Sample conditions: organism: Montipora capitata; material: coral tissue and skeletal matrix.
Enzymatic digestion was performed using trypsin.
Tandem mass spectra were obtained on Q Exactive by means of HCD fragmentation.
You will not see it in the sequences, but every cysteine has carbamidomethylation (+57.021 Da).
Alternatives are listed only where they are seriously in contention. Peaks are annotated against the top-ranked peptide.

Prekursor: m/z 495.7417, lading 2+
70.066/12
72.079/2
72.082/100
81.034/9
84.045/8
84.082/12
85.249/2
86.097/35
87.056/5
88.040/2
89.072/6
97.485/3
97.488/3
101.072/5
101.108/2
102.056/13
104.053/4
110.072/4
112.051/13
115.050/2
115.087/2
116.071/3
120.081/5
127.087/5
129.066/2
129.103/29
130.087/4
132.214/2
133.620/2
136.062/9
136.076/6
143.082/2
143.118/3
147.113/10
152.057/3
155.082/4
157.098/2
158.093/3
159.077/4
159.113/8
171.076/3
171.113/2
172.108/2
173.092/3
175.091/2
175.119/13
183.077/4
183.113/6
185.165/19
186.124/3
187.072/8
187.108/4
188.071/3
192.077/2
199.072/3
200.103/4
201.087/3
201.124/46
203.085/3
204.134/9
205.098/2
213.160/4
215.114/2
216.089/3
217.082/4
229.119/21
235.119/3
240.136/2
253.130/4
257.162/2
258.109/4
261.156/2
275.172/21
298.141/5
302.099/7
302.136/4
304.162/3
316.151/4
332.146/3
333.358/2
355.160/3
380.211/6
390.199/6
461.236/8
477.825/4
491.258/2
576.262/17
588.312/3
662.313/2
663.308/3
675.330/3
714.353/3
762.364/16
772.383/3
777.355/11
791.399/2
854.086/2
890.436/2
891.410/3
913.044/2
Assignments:
imm. V: 72.082
imm. E-H2O: 84.045
imm. K-NH3: 84.082
imm. D: 88.040
imm. K: 101.108
imm. E: 102.056
y(1)-H2O: 129.103
y(1)-NH3: 130.087
y(1): 147.113
y(2)-H2O: 186.124
y(2)-NH3: 187.108
a(2): 201.124
y(2): 204.134
b(2): 229.119
y(3)-H2O: 257.162
ADA internal: 258.109
y(3): 275.172
b(3)-H2O: 298.141
DAD internal: 302.099
SVD internal: 302.136
b(3): 316.151
y(4): 390.199
y(5): 461.236
y(6): 576.262
y(7): 675.330
y(8): 762.364
y(9): 891.410
Candidates, best first:
1. VESVDADAGK, probability 99%
Theoretical neutral mass: 989.4666 Da
Bonds covered: 9 of 9
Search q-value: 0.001
Observed mass: 989.469 Da
Order not fixed by the main ion series: none